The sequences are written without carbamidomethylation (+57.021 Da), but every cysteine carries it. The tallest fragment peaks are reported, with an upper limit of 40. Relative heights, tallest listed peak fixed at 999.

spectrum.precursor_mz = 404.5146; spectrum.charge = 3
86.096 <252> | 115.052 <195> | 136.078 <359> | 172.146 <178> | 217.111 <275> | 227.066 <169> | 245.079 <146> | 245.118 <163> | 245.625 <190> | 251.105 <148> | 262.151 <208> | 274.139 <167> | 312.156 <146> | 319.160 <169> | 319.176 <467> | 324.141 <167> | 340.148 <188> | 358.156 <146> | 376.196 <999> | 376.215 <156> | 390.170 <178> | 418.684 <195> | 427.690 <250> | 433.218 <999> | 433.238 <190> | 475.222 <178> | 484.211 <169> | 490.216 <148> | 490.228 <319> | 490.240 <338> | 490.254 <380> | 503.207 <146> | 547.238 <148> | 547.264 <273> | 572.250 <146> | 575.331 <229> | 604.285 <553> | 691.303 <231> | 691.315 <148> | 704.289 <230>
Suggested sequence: EDIYSGGGGGGSR
Probability: 0.99
Other contenders: none in contention
Calculated mass: 1210.5214 Da
Matched intensity: 70%
Cleavages seen: 10 of 12
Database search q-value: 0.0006
Residues whose order the peaks leave open: E1-D2, S12-R13
Assignments: {"86.096": "immonium L/I", "115.052": "int GG", "136.078": "immonium Y", "217.111": "y5++", "227.066": "b2-H2O", "245.079": "b2", "245.625": "y6++", "251.105": "int YS", "262.151": "y2", "274.139": "y7++", "319.176": "y3", "340.148": "b3-H2O", "358.156": "b3", "376.196": "y4", "418.684": "y10-H2O++", "427.690": "y10++", "433.218": "y5", "475.222": "y11-H2O++", "490.240": "y6", "503.207": "b4-H2O", "547.264": "y7", "604.285": "y8", "691.315": "y9", "704.289": "b7-H2O"}

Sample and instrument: The origin of the sample is Homo sapiens. Sample conditions: strain: 585A1 induced pluripotent stem cell line; material: cells. Peptides were produced with trypsin as the protease. Acquisition instrument: TripleTOF 5600.